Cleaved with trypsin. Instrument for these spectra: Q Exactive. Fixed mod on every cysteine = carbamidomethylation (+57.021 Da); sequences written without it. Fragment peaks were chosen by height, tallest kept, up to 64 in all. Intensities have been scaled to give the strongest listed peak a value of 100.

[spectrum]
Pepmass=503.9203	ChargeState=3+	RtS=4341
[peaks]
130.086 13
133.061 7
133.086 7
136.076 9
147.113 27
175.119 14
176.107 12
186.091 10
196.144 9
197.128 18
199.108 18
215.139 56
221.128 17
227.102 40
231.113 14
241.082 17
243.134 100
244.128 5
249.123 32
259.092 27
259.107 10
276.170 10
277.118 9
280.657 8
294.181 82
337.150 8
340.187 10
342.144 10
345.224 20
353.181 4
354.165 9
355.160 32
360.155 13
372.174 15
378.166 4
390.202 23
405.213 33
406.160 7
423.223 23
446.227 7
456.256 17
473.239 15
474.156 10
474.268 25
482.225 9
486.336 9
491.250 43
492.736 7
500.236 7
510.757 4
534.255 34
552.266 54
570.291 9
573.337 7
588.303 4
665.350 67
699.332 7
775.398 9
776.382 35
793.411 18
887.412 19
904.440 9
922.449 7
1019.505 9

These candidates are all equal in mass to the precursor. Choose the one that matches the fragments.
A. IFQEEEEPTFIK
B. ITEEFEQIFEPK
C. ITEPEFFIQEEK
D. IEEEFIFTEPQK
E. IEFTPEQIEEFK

E, peptide IEFTPEQIEEFK. Matched b and y ions: 1 for A, 2 for B, 3 for C, 3 for D and 12 for E.

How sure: 0.99
Peak identities: 147.113 is y1 | 294.181 is y2 | 423.223 is y3 | 552.266 is y4 | 665.350 is y5 | 793.411 is y6 | 922.449 is y7 | 1019.505 is y8 | 243.134 is b2 | 390.202 is b3 | 491.250 is b4 | 588.303 is b5 | 130.086 is y1-NH3 | 276.170 is y2-H2O | 405.213 is y3-H2O | 534.255 is y4-H2O | 775.398 is y6-H2O | 776.382 is y6-NH3 | 904.440 is y7-H2O | 473.239 is b4-H2O | 570.291 is b5-H2O | 699.332 is b6-H2O | 215.139 is a2 | 199.108 is TP internal | 221.128 is FT-CO internal | 227.102 is PE internal | 231.113 is FT-H2O internal | 241.082 is EE-H2O internal | 249.123 is FT internal | 259.092 is EE internal | 259.107 is EF-H2O internal | 277.118 is EF internal | 337.150 is PEQ-H2O internal | 354.165 is IEE-H2O internal | 355.160 is PEQ internal | 360.155 is EFT-H2O internal | 372.174 is IEE internal | 378.166 is EFT internal | 406.160 is EEF internal | 500.236 is EQIE internal